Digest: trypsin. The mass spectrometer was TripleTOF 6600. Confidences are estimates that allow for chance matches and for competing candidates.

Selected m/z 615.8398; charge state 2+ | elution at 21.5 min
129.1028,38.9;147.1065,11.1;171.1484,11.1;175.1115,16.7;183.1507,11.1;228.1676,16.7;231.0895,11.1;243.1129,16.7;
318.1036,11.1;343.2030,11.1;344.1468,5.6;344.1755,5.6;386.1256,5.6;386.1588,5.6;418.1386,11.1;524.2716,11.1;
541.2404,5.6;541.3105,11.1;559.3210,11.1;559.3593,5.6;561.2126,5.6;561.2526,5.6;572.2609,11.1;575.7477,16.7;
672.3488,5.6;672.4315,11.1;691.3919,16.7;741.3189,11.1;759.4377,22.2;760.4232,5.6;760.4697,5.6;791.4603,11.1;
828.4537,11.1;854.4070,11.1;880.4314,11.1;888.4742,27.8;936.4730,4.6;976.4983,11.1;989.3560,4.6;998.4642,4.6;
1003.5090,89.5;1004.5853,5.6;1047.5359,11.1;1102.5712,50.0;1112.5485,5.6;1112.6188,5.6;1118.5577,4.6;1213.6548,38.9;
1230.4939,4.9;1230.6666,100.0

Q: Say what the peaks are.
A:
y5: 559.3210
y7 +SI: 759.4377
y8 +E: 888.4742
y9 +D: 1003.5090
y10 +V: 1102.5712
b2 +KV: 228.1676
b3 +D: 343.2030
b6 +ESI: 672.3488
b8 +GV: 828.4537
y5-H2O: 541.3105
p: 1230.6666
VDE internal: 344.1468

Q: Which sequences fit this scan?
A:
#1 KVDESIGVIDR [0.99]

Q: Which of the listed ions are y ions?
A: y5, y7, y8, y9 and y10.